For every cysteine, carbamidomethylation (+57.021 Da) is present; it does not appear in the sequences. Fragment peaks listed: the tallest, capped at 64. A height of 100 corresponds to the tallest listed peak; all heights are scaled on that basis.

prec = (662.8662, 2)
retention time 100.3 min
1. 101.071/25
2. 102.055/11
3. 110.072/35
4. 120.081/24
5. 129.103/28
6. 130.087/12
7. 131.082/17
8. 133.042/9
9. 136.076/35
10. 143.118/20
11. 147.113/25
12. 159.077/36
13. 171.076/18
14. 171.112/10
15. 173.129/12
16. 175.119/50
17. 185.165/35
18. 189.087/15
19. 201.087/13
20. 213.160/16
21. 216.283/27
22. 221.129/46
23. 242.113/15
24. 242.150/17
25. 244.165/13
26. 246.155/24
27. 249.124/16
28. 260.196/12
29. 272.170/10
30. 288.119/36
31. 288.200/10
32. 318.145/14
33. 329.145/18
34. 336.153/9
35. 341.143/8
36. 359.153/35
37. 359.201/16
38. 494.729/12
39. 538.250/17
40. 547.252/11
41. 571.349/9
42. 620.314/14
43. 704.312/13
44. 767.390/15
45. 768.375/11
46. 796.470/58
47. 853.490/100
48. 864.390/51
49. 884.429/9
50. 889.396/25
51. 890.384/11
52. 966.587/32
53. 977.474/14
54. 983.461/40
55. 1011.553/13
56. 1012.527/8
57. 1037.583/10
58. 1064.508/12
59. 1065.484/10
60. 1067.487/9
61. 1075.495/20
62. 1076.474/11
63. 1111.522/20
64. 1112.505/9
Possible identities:
  SAEALGPGALVSPR (99%)
Mods: none
Monoisotopic mass: 1323.7147 Da
Mass error: +2.4 ppm
Intensity explained: 33%
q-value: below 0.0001
Protein's organism: Homo sapiens
Order taken from the database: S1-A2, P7-A9, L10-V11
Peaks accounted for: 102.06 immonium E, 131.08 a2, 159.08 b2, 175.12 y1, 242.15 int(ALG), 272.17 y2, 288.12 b3, 341.14 b4-H2O, 359.15 b4, 359.20 y3, 571.35 y5, 796.47 y8, 853.49 y9, 966.59 y10

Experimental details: Organism of origin: Homo sapiens. Conditions of this sample: material: brain tissue; clinical group: control. Digestion protease: trypsin. MS/MS on Q Exactive HF, fragmentation by HCD.